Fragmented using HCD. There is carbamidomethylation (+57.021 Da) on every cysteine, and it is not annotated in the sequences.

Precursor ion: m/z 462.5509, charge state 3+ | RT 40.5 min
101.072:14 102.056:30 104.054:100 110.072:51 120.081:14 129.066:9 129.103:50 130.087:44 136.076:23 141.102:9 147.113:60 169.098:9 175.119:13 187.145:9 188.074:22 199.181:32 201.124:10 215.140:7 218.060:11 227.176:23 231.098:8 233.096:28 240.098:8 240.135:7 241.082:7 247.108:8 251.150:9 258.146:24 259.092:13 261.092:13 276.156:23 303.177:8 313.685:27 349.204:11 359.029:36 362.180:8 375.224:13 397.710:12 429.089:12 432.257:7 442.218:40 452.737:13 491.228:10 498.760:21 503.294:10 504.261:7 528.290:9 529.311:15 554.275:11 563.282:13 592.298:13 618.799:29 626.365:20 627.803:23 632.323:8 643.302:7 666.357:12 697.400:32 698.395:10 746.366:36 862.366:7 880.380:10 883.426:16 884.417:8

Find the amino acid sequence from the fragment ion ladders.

The precursor at m/z 462.5509 with charge 3+ has a neutral mass of 1384.631 Da.

y-ion series, C-terminus onward, starting at 19.018 (water plus a proton):
y1 147.113: +128.095 = K
y2 276.156: +129.043 = perhaps E
y3 375.224: +99.068 = V
y4 504.261: +129.037 = E
y5 632.323: +128.062 = Q
y6 746.366: +114.043 = N
y7 883.426: +137.060 = H
Gap from the last y ion to MH+: 502.21 = a gap, left open

So far the sequence reads (502.21 Da)HNQEV(129.043 Da)K, with masses in place of the unread parts.

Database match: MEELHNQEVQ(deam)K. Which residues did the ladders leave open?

The gap of 502.21 is MEEL, calculated 502.210.
The gap of 129.043 is Q(deam), calculated 129.043.
Whole peptide: calculated 1384.629 Da, measured 1384.631.

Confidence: 99%
Fragment annotation: 101.072 = imm. Q | 102.056 = imm. E | 104.054 = imm. M | 110.072 = imm. H | 129.103 = y1-H2O | 130.087 = y1-NH3 | 147.113 = y1 | 231.098 = int(EE-CO) | 233.096 = a2 | 241.082 = int(EE-H2O) | 251.150 = int(LH) | 258.146 = y2-H2O | 259.092 = int(EE) | 261.092 = b2 | 276.156 = y2 | 375.224 = y3 | 442.218 = y7²⁺ | 498.760 = y8²⁺ | 504.261 = y4 | 554.275 = y9-H2O²⁺ | 563.282 = y9²⁺ | 618.799 = y10-H2O²⁺ | 627.803 = y10²⁺ | 632.323 = y5 | 746.366 = y6 | 883.426 = y7